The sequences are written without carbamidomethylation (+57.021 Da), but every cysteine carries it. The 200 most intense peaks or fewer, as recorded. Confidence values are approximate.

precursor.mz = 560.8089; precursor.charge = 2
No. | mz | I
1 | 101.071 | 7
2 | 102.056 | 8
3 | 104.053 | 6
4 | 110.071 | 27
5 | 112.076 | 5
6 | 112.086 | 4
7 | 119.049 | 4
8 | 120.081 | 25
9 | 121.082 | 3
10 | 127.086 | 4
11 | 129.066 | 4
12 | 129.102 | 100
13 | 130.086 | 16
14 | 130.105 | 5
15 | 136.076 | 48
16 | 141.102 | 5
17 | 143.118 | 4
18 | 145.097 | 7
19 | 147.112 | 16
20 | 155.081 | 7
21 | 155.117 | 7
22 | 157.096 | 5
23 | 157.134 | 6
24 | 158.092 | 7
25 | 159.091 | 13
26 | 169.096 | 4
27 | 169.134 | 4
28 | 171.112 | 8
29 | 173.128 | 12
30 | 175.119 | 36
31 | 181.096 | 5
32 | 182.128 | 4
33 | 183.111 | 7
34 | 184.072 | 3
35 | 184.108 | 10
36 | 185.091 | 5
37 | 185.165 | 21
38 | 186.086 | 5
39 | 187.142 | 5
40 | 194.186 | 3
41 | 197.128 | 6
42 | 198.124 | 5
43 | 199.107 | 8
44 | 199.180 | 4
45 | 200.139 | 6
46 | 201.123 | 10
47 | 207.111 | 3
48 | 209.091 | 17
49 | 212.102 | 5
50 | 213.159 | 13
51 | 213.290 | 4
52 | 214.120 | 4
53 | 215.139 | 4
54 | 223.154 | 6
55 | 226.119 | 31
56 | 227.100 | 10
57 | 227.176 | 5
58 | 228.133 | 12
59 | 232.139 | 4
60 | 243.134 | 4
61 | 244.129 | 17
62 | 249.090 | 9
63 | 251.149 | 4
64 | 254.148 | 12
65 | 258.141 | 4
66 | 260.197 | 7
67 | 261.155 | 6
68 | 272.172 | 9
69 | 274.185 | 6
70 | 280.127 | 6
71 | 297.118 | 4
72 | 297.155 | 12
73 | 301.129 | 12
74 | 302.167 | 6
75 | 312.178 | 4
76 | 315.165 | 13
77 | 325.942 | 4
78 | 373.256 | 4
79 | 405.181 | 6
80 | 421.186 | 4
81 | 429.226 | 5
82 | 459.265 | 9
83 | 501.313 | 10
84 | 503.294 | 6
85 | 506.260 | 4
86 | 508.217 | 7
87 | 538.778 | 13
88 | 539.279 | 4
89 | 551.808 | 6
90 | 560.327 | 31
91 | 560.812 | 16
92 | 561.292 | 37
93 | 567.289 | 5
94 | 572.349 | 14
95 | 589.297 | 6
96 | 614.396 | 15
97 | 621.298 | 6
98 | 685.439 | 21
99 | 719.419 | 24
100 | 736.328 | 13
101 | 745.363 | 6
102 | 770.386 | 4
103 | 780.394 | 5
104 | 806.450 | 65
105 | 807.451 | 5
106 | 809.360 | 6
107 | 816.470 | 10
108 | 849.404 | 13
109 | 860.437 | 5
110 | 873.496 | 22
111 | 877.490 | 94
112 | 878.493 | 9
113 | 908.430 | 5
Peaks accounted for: {"112.086": "imm. R-NH3", "120.081": "imm. F", "121.082": "imm. F 13C", "158.092": "y1-NH3", "175.119": "y1", "226.119": "b2-H2O", "227.100": "b2-NH3", "244.129": "b2", "274.185": "y2", "297.155": "b3-H2O", "315.165": "b3", "459.265": "y4", "503.294": "y9(2+)", "551.808": "prec-H2O(2+)", "572.349": "y5", "719.419": "y6", "806.450": "y7", "807.451": "y7 13C", "877.490": "y8", "878.493": "y8 13C"}
Top candidate: DKASFLNAVR, 99%
PTMs: none | Monoisotopic mass: 1119.6037 Da | Explained intensity: 31% | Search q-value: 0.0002 | Protein match: Evolutionarily conserved signaling intermediate in Toll pathway, mitochondrial (Ecsit, Q9QZH6) | Position in protein: 85-94 | Measured neutral mass: 1119.603 Da | Order not shown by the fragments: N7-A8
Probably mixed in: M(ox)TGMALQVVR [z=2] - b2 249.090, y3 373.256, y4 501.313, y5 614.396, y7 816.470, y8 873.496

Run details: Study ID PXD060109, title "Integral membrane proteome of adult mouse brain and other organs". Species: Mus musculus. Recorded for this sample: genotype: wild type; material: intestine; extract: integral membrane fraction (carbonate-extracted); time: adult. The protease here was trypsin.